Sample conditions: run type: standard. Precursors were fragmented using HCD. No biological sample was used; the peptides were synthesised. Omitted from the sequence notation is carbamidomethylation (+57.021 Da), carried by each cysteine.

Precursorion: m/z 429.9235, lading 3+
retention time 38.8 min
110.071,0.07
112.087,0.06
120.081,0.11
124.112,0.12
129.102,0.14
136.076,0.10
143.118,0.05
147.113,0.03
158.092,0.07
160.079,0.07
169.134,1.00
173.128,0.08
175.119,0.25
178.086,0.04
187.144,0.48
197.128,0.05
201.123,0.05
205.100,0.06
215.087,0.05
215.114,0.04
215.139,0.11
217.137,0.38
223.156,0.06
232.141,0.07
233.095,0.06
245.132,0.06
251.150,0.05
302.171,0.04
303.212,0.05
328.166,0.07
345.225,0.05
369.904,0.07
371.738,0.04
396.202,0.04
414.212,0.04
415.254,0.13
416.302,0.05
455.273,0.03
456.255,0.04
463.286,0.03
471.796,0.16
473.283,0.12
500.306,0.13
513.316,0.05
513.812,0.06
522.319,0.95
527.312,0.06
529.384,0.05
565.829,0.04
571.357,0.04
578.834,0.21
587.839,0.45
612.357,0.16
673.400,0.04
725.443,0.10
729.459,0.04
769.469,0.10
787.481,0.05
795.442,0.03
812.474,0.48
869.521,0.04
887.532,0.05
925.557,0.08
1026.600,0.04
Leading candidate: LMTLSIRQLGR - 0.99
Modifications: none | Calculated monoisotopic mass: 1286.7493 Da | Error: -0.5 ppm | Share of listed intensity explained: 65% | Observed mass: 1286.749 Da
Assigned peaks: 175.119 [y1] | 232.141 [y2] | 345.225 [y3] | 473.283 [y4] | 371.738 [y6^2] | 415.254 [y7^2] | 471.796 [y8^2] | 522.319 [y9^2] | 587.839 [y10^2] | 245.132 [b2] | 158.092 [y1-NH3] | 215.114 [y2-NH3] | 455.273 [y4-H2O] | 456.255 [y4-NH3] | 612.357 [y5-NH3] | 725.443 [y6-NH3] | 812.474 [y7-NH3] | 925.557 [y8-NH3] | 463.286 [y8-NH3^2] | 1026.600 [y9-NH3] | 513.316 [y9-H2O^2] | 578.834 [y10-H2O^2] | 328.166 [b3-H2O] | 217.137 [a2] | 173.128 [int(LS-CO)] | 187.144 [int(TL-CO)] | 197.128 [int(TL-H2O)] | 201.123 [int(LS)] | 205.100 [int(MT-CO)] | 215.087 [int(MT-H2O)] | 215.139 [int(TL)] | 233.095 [int(MT)] | 302.171 [int(TLS)] | 112.087 [immonium R-NH3] | 513.812 [y9-H2O^2 iso1]